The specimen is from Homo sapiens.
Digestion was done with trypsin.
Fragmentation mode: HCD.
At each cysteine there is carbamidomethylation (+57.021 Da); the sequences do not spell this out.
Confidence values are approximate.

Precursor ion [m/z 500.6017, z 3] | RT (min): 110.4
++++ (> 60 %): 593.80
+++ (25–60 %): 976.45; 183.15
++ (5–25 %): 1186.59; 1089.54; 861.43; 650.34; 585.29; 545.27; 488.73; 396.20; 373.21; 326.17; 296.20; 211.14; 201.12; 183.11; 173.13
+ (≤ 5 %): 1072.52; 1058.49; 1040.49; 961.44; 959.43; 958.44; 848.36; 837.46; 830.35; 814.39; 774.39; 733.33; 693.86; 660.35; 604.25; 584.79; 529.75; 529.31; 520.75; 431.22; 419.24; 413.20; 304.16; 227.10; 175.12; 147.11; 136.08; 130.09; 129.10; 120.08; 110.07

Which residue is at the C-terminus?
It is lysine (K).

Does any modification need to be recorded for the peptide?
No, there is none to report.

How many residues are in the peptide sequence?
13 amino acid residues.

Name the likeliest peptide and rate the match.
ISIPLDSNMRPEK
Confidence: 99%
Alternative assignments: none close

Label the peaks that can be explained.
mz,ion
147.11,y1
373.21,y3
529.31,y4
660.35,y5
774.39,y6
861.43,y7
431.22,y7^2
976.45,y8
488.73,y8^2
1089.54,y9
545.27,y9^2
1186.59,y10
593.80,y10^2
396.20,y10^3
650.34,y11^2
693.86,y12^2
201.12,b2
129.10,y1-H2O
130.09,y1-NH3
958.44,y8-H2O
959.43,y8-NH3
1072.52,y9-NH3
584.79,y10-H2O^2
585.29,y10-NH3^2
183.11,b2-H2O
296.20,b3-H2O
173.13,a2
183.15,IP-CO internal
211.14,IP internal
227.10,PE internal
326.17,PLD internal
413.20,PLDS internal